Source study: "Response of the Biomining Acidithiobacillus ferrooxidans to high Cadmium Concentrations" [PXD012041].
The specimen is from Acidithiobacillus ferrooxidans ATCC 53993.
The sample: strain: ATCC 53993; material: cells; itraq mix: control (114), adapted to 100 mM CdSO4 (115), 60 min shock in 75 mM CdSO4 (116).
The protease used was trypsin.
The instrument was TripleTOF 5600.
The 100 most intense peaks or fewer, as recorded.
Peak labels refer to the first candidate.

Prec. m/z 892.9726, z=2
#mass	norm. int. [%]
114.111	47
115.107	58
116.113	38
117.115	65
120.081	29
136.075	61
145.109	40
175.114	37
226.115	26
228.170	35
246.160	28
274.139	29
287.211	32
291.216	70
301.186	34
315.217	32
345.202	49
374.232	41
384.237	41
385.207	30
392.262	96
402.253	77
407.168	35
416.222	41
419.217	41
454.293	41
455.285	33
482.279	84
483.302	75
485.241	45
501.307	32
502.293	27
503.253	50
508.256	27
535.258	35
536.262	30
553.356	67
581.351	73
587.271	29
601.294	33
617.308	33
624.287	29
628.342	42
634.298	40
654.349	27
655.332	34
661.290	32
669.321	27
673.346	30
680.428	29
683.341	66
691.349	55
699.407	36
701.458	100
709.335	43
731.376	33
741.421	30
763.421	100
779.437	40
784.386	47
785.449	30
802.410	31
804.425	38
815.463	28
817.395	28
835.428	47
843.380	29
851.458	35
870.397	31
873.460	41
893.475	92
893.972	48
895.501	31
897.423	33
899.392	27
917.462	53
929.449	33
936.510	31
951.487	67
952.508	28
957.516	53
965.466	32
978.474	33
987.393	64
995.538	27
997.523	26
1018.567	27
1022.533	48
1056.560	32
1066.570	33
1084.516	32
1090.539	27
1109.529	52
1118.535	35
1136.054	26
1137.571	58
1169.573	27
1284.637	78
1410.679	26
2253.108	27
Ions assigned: 114.111 reporter ion, 115.107 reporter ion, 116.113 reporter ion, 117.115 reporter ion, 120.081 imm F, 145.109 intact tag, 291.216 y1, 315.217 b2, 384.237 b3-H2O, 392.262 y2, 402.253 b3, 483.302 b4-H2O, 501.307 b4, 683.341 y11-H2O²⁺, 701.458 y5, 763.421 b6, 1022.533 y8, 1137.571 y9, 1284.637 y10
Hits:
1) (itraq4)-GLSVFDATC(mmts)PLVTK(itraq4) (0.99)
Modified residues: an iTRAQ 4-plex tag on the N-terminus, methylthio (MMTS) blocking on C9 and an iTRAQ 4-plex tag on K14
Molecular formula: C74[13C]6H133N17[15N]2O22S2
Calculated mass: 1783.9456 Da
Error: -8.4 ppm
Cleavages seen: 8 of 13
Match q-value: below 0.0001
Taxon: Acidithiobacillus ferrooxidans
Measured neutral mass: 1783.931 Da